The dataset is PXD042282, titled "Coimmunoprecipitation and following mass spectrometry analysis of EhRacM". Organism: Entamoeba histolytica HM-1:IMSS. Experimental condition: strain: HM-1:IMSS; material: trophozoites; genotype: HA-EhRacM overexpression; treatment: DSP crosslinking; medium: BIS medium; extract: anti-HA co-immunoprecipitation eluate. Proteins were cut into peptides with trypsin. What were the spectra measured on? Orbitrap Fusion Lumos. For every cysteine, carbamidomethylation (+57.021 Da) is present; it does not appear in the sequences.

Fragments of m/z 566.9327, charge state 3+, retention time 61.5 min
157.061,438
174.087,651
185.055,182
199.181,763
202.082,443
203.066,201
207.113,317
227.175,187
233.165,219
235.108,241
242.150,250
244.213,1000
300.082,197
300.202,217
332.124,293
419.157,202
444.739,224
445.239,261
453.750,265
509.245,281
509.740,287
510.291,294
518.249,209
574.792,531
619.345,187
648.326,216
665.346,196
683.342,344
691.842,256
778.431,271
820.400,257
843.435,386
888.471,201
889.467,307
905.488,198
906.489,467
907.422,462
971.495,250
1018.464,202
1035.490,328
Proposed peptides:
1. NSDSFIQSHFEM(ox)LK - very strong
PTMs: oxidation on M12; Calculated monoisotopic mass: 1697.7719 Da; Share of listed intensity explained: 41%; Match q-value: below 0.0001; Protein's organism: Entamoeba histolytica; Measured neutral mass: 1697.776 Da; Order not shown by the fragments: N1-S2, Q7-S8, F10-K14
Identified fragments: y5 683.342 | y6 820.400 | y8 1035.490 | y8++ 518.249 | y9++ 574.792 | y10++ 648.326 | y11++ 691.842 | b2 202.082 | y5-CH4SO 619.345 | y7-CH4SO 843.435 | y8-CH4SO 971.495 | y8-NH3 1018.464 | y8-H2O++ 509.245 | y8-NH3++ 509.740 | b2-NH3 185.055 | b3-NH3 300.082 | a2 174.087